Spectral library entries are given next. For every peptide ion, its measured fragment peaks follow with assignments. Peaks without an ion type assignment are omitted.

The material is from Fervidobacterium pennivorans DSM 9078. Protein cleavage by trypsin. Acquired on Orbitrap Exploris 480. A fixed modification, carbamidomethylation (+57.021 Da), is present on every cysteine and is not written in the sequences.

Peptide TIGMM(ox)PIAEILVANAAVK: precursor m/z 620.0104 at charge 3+
* 129.102 | 100 <y1-H2O>
* 130.086 | 13 <y1-NH3>
* 147.113 | 29 <y1>
* 187.144 | 74 <a2>
* 197.129 | 11 <b2-H2O>
* 215.139 | 32 <b2>
* 246.181 | 12 <y2>
* 257.125 | 18 <internal ANA>
* 282.181 | 10 <internal PIA>
* 336.105 | 12 <internal GMM(ox)>
* 403.201 | 12 <b4>
* 411.223 | 18 <internal PIAE>
* 550.238 | 15 <b5>
* 573.334 | 56 <y6>
* 672.403 | 59 <y7>
* 785.487 | 41 <y8>
* 813.405 | 10 <b8-H2O>
* 960.454 | 26 <b9>
P(correct): 95%

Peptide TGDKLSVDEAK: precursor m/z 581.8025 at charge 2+
* 129.103 | 100 <y1-H2O>
* 130.087 | 32 <y1-NH3>
* 131.081 | 3 <a2>
* 147.113 | 56 <y1>
* 159.077 | 7 <b2>
* 200.140 | 8 <y2-H2O>
* 218.151 | 23 <y2>
* 274.103 | 6 <b3>
* 329.183 | 7 <y3-H2O>
* 347.193 | 6 <y3>
* 402.200 | 5 <b4>
* 445.257 | 4 <y8++>
* 462.221 | 6 <y4>
* 497.274 | 7 <b5-H2O>
* 515.284 | 10 <b5>
* 531.280 | 5 <y10++>
* 561.289 | 4 <y5>
* 572.798 | 3 <prec-H2O++>
* 648.321 | 27 <y6>
* 761.406 | 25 <y7>
* 816.409 | 6 <b8>
* 889.500 | 5 <y8>
* 945.457 | 5 <b9>
* 1004.518 | 3 <y9>
P(correct): 99%

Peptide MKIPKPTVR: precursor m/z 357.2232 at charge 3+
* 175.119 | 14 <y1>
* 236.648 | 25 <y4++>
* 257.161 | 3 <y2-NH3>
* 260.144 | 6 <b2>
* 274.188 | 7 <y2>
* 300.695 | 5 <y5++>
* 339.239 | 5 <internal KIP>
* 349.222 | 34 <y6++>
* 355.216 | 3 <b3-H2O>
* 373.229 | 7 <b3>
* 375.235 | 18 <y3>
* 405.765 | 12 <y7++>
* 454.279 | 6 <y4-H2O>
* 469.811 | 3 <y8++>
* 472.288 | 100 <y4>
* 600.387 | 9 <y5>
* 679.429 | 2 <y6-H2O>
* 697.435 | 58 <y6>
* 810.516 | 3 <y7>
P(correct): 99%

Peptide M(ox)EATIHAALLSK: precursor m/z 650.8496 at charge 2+
* 129.102 | 100 <y1-H2O>
* 130.087 | 21 <y1-NH3>
* 147.113 | 52 <y1>
* 213.087 | 12 <b2-CH4SO>
* 216.134 | 20 <y2-H2O>
* 234.145 | 78 <y2>
* 249.090 | 30 <a2>
* 259.075 | 14 <b2-H2O>
* 277.085 | 38 <b2>
* 284.123 | 17 <b3-CH4SO>
* 347.228 | 22 <y3>
* 348.122 | 36 <b3>
* 370.229 | 9 <y7++>
* 385.174 | 8 <b4-CH4SO>
* 393.224 | 13 <internal IHAA>
* 421.195 | 13 <b8++>
* 431.159 | 25 <b4-H2O>
* 449.169 | 12 <b4>
* 460.312 | 11 <y4>
* 512.814 | 15 <y10++>
* 531.355 | 16 <y5>
* 544.248 | 7 <b5-H2O>
* 602.388 | 28 <y6>
* 618.850 | 25 <prec-CH4SO++>
* 699.309 | 10 <b6>
* 739.445 | 60 <y7>
* 770.344 | 11 <b7>
* 777.390 | 11 <b8-CH4SO>
* 841.387 | 21 <b8>
* 852.526 | 22 <y8>
* 890.468 | 16 <b9-CH4SO>
* 953.578 | 35 <y9>
* 1024.608 | 36 <y10>
P(correct): 99%